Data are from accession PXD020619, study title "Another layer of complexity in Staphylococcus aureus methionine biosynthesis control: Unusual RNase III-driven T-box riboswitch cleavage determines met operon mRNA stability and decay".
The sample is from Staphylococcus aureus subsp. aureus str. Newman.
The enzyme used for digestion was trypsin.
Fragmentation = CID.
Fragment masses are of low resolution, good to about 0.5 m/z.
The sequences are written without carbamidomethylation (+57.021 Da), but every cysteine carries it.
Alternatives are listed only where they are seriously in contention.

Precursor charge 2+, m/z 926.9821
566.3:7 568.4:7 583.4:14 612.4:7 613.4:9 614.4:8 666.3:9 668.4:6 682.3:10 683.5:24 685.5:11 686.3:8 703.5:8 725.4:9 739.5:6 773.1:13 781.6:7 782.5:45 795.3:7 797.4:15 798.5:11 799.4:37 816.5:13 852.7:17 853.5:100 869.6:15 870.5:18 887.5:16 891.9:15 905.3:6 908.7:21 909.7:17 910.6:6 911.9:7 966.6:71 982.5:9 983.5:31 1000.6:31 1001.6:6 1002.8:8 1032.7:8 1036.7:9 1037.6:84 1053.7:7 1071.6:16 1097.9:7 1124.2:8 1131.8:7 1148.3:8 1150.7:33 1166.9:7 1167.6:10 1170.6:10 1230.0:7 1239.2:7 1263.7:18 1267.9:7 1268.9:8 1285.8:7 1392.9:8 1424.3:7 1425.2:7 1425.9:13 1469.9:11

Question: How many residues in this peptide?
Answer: Length: 17 residues.

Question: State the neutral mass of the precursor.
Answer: 1851.950 Da; that is (m/z − 1.00728) times 2.

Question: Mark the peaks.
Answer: 568.4 = y5, 666.3 = y6-NH3, 683.5 = y6, 685.5 = b6-H2O, 703.5 = b6, 782.5 = y7, 799.4 = b7-NH3, 816.5 = b7, 852.7 = y16-H2O(2+), 853.5 = y8, 870.5 = b8-NH3, 887.5 = b8, 966.6 = y9, 983.5 = b9-NH3, 1000.6 = b9, 1001.6 = b9+i, 1037.6 = y10, 1053.7 = b10-H2O, 1071.6 = b10, 1150.7 = y11, 1170.6 = b11, 1263.7 = y12, 1285.8 = b12, 1392.9 = y13, 1469.9 = b14

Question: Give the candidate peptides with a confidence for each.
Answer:
1. MNSQELLAIAVDAIDNK[Label:13C(6)15N(2)] (prob. 99%)

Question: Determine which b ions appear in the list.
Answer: b6, b7, b8, b9, b10, b11, b12 and b14.